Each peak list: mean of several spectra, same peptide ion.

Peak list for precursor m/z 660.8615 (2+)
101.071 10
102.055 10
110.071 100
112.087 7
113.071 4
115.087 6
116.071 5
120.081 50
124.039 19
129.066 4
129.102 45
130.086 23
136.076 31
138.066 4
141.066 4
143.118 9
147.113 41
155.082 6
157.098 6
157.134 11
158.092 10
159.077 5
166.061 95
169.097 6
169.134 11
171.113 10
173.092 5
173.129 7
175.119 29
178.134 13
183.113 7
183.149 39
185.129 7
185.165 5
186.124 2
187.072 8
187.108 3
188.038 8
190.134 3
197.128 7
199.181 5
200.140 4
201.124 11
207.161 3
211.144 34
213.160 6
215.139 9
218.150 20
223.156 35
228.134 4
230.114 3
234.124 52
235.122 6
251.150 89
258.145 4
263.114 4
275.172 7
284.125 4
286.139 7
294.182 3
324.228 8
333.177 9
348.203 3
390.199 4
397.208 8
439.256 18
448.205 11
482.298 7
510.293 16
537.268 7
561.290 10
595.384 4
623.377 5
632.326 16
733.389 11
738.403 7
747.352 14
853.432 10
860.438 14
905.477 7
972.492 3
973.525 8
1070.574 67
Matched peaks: 110.071 (imm H), 129.102 (y(1)-H2O), 130.086 (y(1)-NH3), 147.113 (y(1)), 200.140 (y(2)-H2O), 201.124 (y(2)-NH3), 218.150 (y(2)), 223.156 (a(2)), 251.150 (b(2)), 324.228 (int(PLI)), 333.177 (y(3)), 348.203 (b(3)), 439.256 (int(PLID)), 448.205 (y(4)), 510.293 (int(PLIDA)), 561.290 (y(5)), 623.377 (int(PLIDAL)), 632.326 (y(6)), 747.352 (y(7)), 860.438 (y(8)), 973.525 (y(9)), 1070.574 (y(10))
Proposed peptides:
  IHPLIDALDDAK, probability 0.99
Source protein: Aconitate hydratase B (acnB, P36683); Stretches of unproven order: I1-H2

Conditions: Taxon: Escherichia coli. Fragmentation used: HCD.